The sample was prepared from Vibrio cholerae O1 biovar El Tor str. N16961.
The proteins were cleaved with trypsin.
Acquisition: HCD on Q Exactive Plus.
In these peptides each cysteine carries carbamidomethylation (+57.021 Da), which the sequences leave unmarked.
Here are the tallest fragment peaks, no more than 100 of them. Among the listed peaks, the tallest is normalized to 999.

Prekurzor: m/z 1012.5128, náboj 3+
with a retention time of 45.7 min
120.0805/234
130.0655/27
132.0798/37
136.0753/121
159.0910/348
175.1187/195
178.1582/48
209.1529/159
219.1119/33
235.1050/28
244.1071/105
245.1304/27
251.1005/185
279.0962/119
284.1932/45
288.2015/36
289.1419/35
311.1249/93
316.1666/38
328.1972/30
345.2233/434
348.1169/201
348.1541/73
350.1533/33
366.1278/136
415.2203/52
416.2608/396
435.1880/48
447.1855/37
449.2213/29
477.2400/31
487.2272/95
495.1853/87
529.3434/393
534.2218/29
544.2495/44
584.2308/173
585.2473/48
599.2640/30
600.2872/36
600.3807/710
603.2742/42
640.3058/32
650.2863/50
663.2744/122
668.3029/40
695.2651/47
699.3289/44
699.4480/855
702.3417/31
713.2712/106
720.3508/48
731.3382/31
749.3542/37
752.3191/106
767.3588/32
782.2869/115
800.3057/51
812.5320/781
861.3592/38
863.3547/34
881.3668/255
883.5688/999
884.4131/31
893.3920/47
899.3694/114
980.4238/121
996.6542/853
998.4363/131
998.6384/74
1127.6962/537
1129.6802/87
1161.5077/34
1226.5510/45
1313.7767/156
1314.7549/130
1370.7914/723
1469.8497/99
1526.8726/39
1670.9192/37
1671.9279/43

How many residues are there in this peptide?
Length: 29 residues.

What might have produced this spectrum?
1) DYSFAESVVYGFGSGVGWMLAIVALAGIR (secure)

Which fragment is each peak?
120.0805 -> imm(F); 136.0753 -> imm(Y); 159.0910 -> imm(W); 175.1187 -> y1; 219.1119 -> internal-FA; 235.1050 -> internal-SF; 244.1071 -> internal-GW; 245.1304 -> internal-ML; 251.1005 -> a2; 279.0962 -> b2; 284.1932 -> internal-AIV; 288.2015 -> y2; 316.1666 -> internal-MLA; 328.1972 -> y3-NH3; 345.2233 -> y3; 348.1169 -> b3-H2O; 348.1541 -> internal-FAE; 366.1278 -> b3; 415.2203 -> internal-ESVV; 416.2608 -> y4; 435.1880 -> internal-SFAE; 495.1853 -> b4-H2O; 529.3434 -> y5; 584.2308 -> b5; 600.3807 -> y6; 695.2651 -> b6-H2O; 699.4480 -> y7; 713.2712 -> b6; 782.2869 -> b7-H2O; 800.3057 -> b7; 812.5320 -> y8; 881.3668 -> b8-H2O; 883.5688 -> y9; 899.3694 -> b8; 980.4238 -> b9-H2O; 996.6542 -> y10; 998.4363 -> b9; 1127.6962 -> y11; 1161.5077 -> b10; 1313.7767 -> y12; 1370.7914 -> y13; 1469.8497 -> y14; 1526.8726 -> y15; 1670.9192 -> y17; 1671.9279 -> y17 M+1

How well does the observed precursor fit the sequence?
The m/z calculates to 1012.5160, so the error is -3.2 ppm.

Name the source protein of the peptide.
Na(+)-translocating NADH-quinone reductase subunit E (nqrE, Q9X4Q7), residues 133 to 161.

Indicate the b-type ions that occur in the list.
b2, b3, b5, b6, b7, b8, b9 and b10.